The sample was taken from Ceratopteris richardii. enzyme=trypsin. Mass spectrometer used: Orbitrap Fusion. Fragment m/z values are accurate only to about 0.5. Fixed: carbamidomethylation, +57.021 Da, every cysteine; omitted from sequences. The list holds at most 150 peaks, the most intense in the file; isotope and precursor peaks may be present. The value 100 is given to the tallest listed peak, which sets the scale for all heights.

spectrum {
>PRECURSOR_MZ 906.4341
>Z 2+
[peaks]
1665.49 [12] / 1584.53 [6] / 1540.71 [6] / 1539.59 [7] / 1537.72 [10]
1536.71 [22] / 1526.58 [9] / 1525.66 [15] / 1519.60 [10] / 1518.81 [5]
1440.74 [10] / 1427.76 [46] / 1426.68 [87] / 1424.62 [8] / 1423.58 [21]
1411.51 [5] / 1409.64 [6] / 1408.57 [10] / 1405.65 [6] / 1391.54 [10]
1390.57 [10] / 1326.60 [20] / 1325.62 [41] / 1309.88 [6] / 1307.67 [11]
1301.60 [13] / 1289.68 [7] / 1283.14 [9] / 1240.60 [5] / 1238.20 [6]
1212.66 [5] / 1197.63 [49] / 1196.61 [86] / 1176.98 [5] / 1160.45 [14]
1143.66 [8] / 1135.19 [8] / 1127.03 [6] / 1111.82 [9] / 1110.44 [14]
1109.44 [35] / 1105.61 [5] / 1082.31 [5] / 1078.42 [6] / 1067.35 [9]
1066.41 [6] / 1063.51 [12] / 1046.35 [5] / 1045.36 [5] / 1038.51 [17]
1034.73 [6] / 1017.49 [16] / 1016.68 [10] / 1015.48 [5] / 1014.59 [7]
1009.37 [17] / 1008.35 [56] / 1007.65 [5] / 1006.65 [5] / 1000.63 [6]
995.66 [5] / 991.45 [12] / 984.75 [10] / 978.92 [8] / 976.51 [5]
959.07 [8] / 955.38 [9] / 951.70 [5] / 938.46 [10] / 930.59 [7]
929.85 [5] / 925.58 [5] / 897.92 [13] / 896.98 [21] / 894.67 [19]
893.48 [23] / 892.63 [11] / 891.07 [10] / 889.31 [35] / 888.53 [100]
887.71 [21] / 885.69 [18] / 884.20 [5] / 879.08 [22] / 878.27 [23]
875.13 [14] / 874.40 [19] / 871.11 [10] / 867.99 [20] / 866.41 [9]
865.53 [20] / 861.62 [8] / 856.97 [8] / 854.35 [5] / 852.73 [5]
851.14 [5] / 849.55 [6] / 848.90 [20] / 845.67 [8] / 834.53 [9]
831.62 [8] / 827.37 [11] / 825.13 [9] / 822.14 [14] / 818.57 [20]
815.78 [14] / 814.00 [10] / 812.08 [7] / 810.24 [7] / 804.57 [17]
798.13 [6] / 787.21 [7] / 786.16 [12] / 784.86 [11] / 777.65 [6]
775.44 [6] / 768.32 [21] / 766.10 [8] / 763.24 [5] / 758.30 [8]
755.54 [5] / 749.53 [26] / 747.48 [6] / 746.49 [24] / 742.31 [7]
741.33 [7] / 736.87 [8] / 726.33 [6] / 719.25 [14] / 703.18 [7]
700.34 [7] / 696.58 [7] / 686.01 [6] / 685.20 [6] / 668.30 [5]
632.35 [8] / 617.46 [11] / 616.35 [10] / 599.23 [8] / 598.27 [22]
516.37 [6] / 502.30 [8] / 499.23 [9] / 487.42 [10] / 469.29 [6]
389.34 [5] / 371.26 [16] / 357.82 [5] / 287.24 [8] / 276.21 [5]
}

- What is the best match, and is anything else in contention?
  SAQVTESTDFDELIEK 99%

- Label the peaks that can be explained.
  276.21: y2 | 389.34: y3 | 502.30: y4 | 746.49: y6 | 893.48: y7 | 1008.35: y8 | 1109.44: y9 | 1196.61: y10 | 1325.62: y11 | 1426.68: y12 | 1525.66: y13 | 827.37: y14++ | 287.24: b3 | 616.35: b6 | 1066.41: b10 | 1423.58: b13 | 1536.71: b14 | 371.26: y3-H2O | 991.45: y8-NH3 | 469.29: b5-H2O | 598.27: b6-H2O | 1405.65: b13-H2O | 1519.60: b14-NH3 | 1038.51: a10 | 747.48: y6 M+1 | 1009.37: y8 M+1 | 1110.44: y9 M+1 | 1197.63: y10 M+1 | 1326.60: y11 M+1 | 1424.62: b13 M+1 | 1427.76: y12 M+1 | 1526.58: y13 M+1 | 1537.72: b14 M+1

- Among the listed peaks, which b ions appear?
  b3, b6, b10, b13 and b14.

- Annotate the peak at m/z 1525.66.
  The ion observed at m/z 1525.66 is y13. It represents the last 13 residues (VTESTDFDELIEK), charge 1+.